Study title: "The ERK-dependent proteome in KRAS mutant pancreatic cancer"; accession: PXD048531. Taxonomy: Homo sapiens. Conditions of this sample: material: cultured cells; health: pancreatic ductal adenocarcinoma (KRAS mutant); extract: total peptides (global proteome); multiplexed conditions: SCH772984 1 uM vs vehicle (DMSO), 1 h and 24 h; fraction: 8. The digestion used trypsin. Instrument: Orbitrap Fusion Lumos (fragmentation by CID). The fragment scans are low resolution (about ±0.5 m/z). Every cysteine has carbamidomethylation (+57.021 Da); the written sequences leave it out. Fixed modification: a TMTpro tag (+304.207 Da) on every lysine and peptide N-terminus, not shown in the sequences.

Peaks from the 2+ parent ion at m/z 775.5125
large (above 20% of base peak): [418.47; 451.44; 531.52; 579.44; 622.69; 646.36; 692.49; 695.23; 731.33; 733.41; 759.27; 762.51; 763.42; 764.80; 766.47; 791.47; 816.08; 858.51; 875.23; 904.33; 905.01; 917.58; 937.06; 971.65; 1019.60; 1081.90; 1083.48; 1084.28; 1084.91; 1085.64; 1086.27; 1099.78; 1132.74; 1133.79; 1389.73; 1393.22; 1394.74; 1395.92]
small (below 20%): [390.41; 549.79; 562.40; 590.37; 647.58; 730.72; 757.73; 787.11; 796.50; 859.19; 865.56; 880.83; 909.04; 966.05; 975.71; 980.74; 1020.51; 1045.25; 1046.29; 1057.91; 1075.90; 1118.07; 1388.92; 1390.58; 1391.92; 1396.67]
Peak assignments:
ion	m/z
y1 +K	451.44
y2 +Q	579.44
y3 +L	692.49
y4 +V	791.47
y5 +L	904.33
y6 +D	1019.60
y7 +I	1132.74
b1 +I	418.47
b2 +I	531.52
b3 +D	646.36
b4 +L	759.27
b5 +V	858.51
b6 +L	971.65
b7 +Q	1099.78
y2-NH3	562.40
a1	390.41
p-H2O(2+)	766.47
y6 M+1	1020.51
y7 M+1	1133.79
Top hit: IIDLVLQK (confidence 0.99)
PTMs: only the fixed ones
Elemental formula: C60[13C]14H130N12[15N]4O18
Calculated mass: 1549.0100 Da
Precursor mass error: +0.3 ppm
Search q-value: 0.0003
Protein: Importin-8 (IPO8, O15397)
Position in protein: 639-646
Species: Homo sapiens
Order not fixed by the main ion series: none